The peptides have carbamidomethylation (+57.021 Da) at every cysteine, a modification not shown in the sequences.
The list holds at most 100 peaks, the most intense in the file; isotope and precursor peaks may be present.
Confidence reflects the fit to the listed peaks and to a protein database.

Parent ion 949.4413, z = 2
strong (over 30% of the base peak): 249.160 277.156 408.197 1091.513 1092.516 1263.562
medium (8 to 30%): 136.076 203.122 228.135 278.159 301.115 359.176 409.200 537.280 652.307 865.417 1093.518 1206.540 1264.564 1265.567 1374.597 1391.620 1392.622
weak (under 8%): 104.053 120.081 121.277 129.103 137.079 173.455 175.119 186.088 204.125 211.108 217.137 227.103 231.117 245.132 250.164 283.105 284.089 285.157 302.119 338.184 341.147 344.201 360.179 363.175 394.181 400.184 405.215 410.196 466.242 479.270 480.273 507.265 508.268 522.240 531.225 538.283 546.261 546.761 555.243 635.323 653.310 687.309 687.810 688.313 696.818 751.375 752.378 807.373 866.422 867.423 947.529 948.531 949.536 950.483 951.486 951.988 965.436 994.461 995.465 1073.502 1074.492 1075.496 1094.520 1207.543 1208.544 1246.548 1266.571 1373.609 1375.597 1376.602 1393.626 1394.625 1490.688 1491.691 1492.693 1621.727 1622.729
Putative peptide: YIMVQGDPENVDAQYR [0.99]
Mods: none
Molecular formula: C82H124N22O28S
Precursor mass error: +0.2 ppm
Intensity explained: 93%
Bond coverage: 14 of 15
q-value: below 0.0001
Stretches of unproven order: Y1-I2
Annotated peaks:
ion	m/z
y1	175.119
y2	338.184
y3	466.242
y4	537.280
y5	652.307
y6	751.375
y7	865.417
y8	994.461
y9	1091.513
y9++	546.261
y10	1206.540
y11	1263.562
y12	1391.620
y13	1490.688
y14	1621.727
b2	277.156
b3	408.197
b4	507.265
b5	635.323
b7	807.373
y9-H2O	1073.502
y9-NH3	1074.492
y11-NH3	1246.548
y12-H2O	1373.609
y12-NH3	1374.597
y12-H2O++	687.309
a2	249.160
a4	479.270
internal QG	186.088
internal MV-CO	203.122
internal IM-CO	217.137
internal PE	227.103
internal VQ	228.135
internal MV	231.117
internal IM	245.132
internal VQG	285.157
internal QGD	301.115
internal PEN	341.147
internal IMV	344.201
internal MVQ	359.176
internal VQGD	400.184
internal PENVD	555.243
imm. M	104.053
imm. Y	136.076
imm. Y 13C	137.079
internal MV-CO 13C	204.125
a2 13C	250.164
b2 13C	278.159
internal QGD 13C	302.119
internal MVQ 13C	360.179
b3 13C	409.200
a4 13C	480.273
b4 13C	508.268
y4 13C	538.283
y9++ 13C	546.761
y5 13C	653.310
y12-H2O++ 13C	687.810
y12-H2O++ 13C2	688.313
y6 13C	752.378
y7 13C	866.422
y7 13C2	867.423
y8 13C	995.465
y9-NH3 13C	1075.496
y9 13C	1092.516
y9 13C2	1093.518
y9 13C3	1094.520
y10 13C	1207.543
y10 13C2	1208.544
y11 13C	1264.564
y11 13C2	1265.567
y11 13C3	1266.571
y12-NH3 13C	1375.597
y12-NH3 13C2	1376.602
y12 13C	1392.622
y12 13C2	1393.626
y12 13C3	1394.625
y13 13C	1491.691
y13 13C2	1492.693
y14 13C	1622.729

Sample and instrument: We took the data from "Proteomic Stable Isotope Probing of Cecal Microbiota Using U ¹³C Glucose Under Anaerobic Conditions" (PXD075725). Experimental condition: organism: mouse cecal microbiota; treatment: 100% U-13C glucose labelling; medium: deoxygenated M9 medium with 0.3 g/L sodium thioglycolate; setting: anaerobic incubation. The peptides come from proteins digested with trypsin. The fragmentation method was HCD, and the measurements were made on Orbitrap Fusion Lumos.